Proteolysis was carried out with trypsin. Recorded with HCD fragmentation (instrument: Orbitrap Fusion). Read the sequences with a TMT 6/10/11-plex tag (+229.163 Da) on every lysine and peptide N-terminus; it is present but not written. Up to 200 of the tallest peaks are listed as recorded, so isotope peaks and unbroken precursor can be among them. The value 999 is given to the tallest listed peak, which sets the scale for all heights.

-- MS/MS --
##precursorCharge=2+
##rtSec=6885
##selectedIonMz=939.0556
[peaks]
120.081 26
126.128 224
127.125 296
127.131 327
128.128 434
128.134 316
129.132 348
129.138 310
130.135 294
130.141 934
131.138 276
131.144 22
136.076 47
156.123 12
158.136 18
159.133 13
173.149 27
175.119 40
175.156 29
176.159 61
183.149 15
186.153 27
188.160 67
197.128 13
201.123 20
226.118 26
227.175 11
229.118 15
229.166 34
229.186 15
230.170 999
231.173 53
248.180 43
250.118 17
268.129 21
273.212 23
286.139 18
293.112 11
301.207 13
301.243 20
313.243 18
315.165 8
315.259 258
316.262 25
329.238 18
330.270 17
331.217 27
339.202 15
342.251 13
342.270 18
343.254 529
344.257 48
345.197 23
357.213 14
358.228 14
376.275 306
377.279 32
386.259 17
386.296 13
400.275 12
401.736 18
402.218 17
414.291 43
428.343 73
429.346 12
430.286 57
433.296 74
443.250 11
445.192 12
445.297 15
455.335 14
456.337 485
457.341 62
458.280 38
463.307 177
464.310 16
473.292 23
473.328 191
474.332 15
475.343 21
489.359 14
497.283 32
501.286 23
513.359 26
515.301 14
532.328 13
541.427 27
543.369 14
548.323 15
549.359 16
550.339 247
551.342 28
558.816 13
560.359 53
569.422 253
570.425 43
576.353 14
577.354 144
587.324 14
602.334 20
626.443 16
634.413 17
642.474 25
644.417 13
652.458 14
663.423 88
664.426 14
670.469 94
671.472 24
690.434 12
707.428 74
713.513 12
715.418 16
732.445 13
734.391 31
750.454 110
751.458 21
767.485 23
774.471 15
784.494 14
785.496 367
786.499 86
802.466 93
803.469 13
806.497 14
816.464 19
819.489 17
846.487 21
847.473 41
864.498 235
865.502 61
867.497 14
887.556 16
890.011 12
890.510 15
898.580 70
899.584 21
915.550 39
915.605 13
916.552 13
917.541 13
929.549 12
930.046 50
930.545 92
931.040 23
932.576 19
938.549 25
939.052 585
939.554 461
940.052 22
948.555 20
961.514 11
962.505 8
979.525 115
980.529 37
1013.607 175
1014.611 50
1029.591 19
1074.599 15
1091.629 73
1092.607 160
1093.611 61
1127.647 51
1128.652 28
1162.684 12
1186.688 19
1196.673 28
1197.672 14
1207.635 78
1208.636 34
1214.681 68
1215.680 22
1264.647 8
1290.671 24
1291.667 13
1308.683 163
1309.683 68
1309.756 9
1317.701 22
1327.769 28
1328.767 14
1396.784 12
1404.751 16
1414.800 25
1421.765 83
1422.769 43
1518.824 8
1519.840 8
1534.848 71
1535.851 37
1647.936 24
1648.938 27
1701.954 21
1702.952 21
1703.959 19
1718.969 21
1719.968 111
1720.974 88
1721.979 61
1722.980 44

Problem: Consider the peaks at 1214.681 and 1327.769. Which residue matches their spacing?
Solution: The gap amounts to 113.088; the matching residue is leucine or isoleucine (L/I) at residue mass 113.084.

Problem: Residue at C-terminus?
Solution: Lysine, written K.

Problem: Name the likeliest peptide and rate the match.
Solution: LLLTDLDNSLSSK (confident, 99%)

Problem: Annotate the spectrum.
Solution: y(1) +K at 376.275, y(2) +S at 463.307, y(3) +S at 550.339, y(4) +L at 663.423, y(5) +S at 750.454, y(6) +N at 864.498, y(7) +D at 979.525, y(8) +L at 1092.607, y(9) +D at 1207.635, y(10) +T at 1308.683, y(11) +L at 1421.765, y(12) +L at 1534.848, b(1) +L at 343.254, b(2) +L at 456.337, b(3) +L at 569.422, b(4) +T at 670.469, b(5) +D at 785.496, b(6) +L at 898.580, b(7) +D at 1013.607, b(8) +N at 1127.647, b(9) +S at 1214.681, b(10) +L at 1327.769, b(11) +S at 1414.800, y(2)-H2O at 445.297, y(3)-H2O at 532.328, y(5)-H2O at 732.445, y(6)-H2O at 846.487, y(6)-NH3 at 847.473, y(7)-H2O at 961.514, y(7)-NH3 at 962.505, y(8)-H2O at 1074.599, y(10)-H2O at 1290.671, y(11)-NH3 at 1404.751, b(4)-H2O at 652.458, b(5)-H2O at 767.485, b(9)-H2O at 1196.673, b(10)-H2O at 1309.756, b(11)-H2O at 1396.784, a(1) at 315.259, a(2) at 428.343, a(3) at 541.427, a(4) at 642.474, a(9) at 1186.688, precursor-H2O 2+ at 930.046, precursor-NH3 2+ at 930.545, precursor 2+ at 939.052, internal-SL at 201.123, internal-LL at 227.175, internal-DL at 229.118, internal-NSL at 315.165, internal-LLTD at 443.250, internal-TDLD at 445.192, cleaved tag at 230.170, reporter ion at 126.128, reporter ion at 127.125, reporter ion at 127.131, reporter ion at 128.128, reporter ion at 128.134, reporter ion at 129.132, reporter ion at 129.138, reporter ion at 130.135, reporter ion at 130.141, reporter ion at 131.138, reporter ion at 131.144, cleaved tag isotope at 231.173, a(1) isotope at 316.262, b(1) isotope at 344.257, y(1) isotope at 377.279, a(2) isotope at 429.346, b(2) isotope at 457.341, y(2) isotope at 464.310, y(3) isotope at 551.342, b(3) isotope at 570.425, y(4) isotope at 664.426, b(4) isotope at 671.472, y(5) isotope at 751.458, b(5) isotope at 786.499, y(6) isotope at 865.502, b(6) isotope at 899.584, precursor-NH3 2+ isotope at 931.040, precursor 2+ isotope at 939.554, precursor 2+ 2nd isotope at 940.052, y(7) isotope at 980.529, b(7) isotope at 1014.611, y(8) isotope at 1093.611, b(8) isotope at 1128.652, b(9)-H2O isotope at 1197.672, y(9) isotope at 1208.636, b(9) isotope at 1215.680, y(10)-H2O isotope at 1291.667, y(10) isotope at 1309.683, b(10) isotope at 1328.767, y(11) isotope at 1422.769, y(12) isotope at 1535.851